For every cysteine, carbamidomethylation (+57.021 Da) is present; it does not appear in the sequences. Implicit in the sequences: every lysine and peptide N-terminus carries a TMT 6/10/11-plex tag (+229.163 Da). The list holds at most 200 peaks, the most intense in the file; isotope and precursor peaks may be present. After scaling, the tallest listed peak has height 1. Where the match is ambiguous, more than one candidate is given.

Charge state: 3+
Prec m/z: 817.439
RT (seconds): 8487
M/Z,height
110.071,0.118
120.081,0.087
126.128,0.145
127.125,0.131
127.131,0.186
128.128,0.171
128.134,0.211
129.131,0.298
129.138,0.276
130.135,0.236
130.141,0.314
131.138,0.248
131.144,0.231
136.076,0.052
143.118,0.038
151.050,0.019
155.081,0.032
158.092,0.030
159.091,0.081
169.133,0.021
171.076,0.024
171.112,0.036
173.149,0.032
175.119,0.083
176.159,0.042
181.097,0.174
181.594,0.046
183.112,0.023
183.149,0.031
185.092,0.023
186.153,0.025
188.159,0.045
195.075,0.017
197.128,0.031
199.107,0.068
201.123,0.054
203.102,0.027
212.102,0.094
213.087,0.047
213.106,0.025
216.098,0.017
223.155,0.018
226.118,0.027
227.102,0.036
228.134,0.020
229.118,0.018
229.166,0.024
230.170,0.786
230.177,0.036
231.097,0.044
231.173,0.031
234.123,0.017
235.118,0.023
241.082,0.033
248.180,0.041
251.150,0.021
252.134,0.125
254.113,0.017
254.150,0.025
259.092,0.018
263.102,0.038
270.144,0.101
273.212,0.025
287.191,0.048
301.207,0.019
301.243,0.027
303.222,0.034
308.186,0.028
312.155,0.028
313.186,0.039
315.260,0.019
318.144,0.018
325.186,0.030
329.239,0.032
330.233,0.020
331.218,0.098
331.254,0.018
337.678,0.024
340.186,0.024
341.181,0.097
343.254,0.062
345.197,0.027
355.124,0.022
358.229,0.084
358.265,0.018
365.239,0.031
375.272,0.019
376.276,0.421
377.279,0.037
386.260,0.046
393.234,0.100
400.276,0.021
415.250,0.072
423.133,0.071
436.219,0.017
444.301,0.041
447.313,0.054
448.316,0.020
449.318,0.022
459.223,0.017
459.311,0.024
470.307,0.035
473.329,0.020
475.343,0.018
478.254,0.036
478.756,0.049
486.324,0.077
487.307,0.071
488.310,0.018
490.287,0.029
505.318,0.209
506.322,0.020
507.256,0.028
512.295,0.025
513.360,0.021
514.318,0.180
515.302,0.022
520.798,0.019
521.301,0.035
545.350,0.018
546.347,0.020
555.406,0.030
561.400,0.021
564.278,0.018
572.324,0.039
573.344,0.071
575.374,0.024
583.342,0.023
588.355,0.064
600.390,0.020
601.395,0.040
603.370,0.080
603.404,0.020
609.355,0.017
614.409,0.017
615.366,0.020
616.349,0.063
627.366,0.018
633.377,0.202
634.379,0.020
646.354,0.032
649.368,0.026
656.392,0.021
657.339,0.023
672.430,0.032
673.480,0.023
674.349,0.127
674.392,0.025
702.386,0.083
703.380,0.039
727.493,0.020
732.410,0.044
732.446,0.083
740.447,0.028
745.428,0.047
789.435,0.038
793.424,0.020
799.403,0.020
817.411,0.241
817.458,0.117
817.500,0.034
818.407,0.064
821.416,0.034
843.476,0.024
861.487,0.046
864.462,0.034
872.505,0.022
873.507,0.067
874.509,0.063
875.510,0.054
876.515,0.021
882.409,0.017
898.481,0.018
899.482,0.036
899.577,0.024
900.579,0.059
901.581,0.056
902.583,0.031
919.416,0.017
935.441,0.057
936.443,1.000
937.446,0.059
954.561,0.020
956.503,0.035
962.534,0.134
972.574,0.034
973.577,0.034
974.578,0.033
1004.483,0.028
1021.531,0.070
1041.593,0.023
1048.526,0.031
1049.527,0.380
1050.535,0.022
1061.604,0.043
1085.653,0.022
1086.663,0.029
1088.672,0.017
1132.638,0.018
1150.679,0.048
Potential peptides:
1. QGVCFDIPTAAVTEVQEK, almost certain
Modifications: only the fixed ones | Elemental formula: C102[13C]8H178N24[15N]2O34S | Matched intensity: 62% | Backbone bonds with an ion: 15 of 17 | Protein match: Nucleolar RNA helicase 2 (DDX21, A0A8D1LWS8) | Position in protein: 680-697 | Stretches of unproven order: P8-A10
What each peak is: [(376.276, "y_1"), (505.318, "y_2"), (633.377, "y_3"), (732.446, "y_4"), (861.487, "y_5"), (962.534, "y_6"), (1061.604, "y_7"), (1132.638, "y_8"), (358.229, "b_1"), (415.250, "b_2"), (514.318, "b_3"), (674.349, "b_4"), (821.416, "b_5"), (936.443, "b_6"), (1049.527, "b_7"), (358.265, "y_1-H2O"), (487.307, "y_2-H2O"), (615.366, "y_3-H2O"), (616.349, "y_3-NH3"), (308.186, "y_3-H2O²⁺"), (843.476, "y_5-H2O"), (919.416, "b_6-NH3"), (330.233, "a_1"), (486.324, "a_3"), (646.354, "a_4"), (793.424, "a_5"), (1021.531, "a_7"), (143.118, "int(AV-CO)"), (171.112, "int(AV)"), (181.097, "int(PT-H2O)"), (183.112, "int(VT-H2O)"), (199.107, "int(PT)"), (201.123, "int(VT)"), (203.102, "int(TE-CO)"), (213.087, "int(TE-H2O)"), (228.134, "int(VQ)"), (229.118, "int(DI)"), (231.097, "int(TE)"), (252.134, "int(PTA-H2O)"), (263.102, "int(FD)"), (270.144, "int(PTA)"), (341.181, "int(PTAA)"), (423.133, "int(CFD)"), (120.081, "imm. F"), (230.170, "cleaved tag"), (126.128, "tag reporter"), (127.125, "tag reporter"), (127.131, "tag reporter"), (128.128, "tag reporter"), (128.134, "tag reporter"), (129.131, "tag reporter"), (129.138, "tag reporter"), (130.135, "tag reporter"), (130.141, "tag reporter"), (131.138, "tag reporter"), (131.144, "tag reporter"), (231.173, "cleaved tag isotope"), (377.279, "y_1 isotope"), (488.310, "y_2-H2O isotope"), (506.322, "y_2 isotope"), (634.379, "y_3 isotope"), (937.446, "b_6 isotope"), (1050.535, "b_7 isotope")]

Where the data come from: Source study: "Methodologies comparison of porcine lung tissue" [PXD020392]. organism=Sus scrofa domesticus. Recorded for this sample: material: lung tissue; tmt mix: control and hydrogen sulfide inhalation lung samples; fraction: fraction 4. Digest: trypsin. How were the spectra acquired? On Orbitrap Fusion Lumos, using HCD.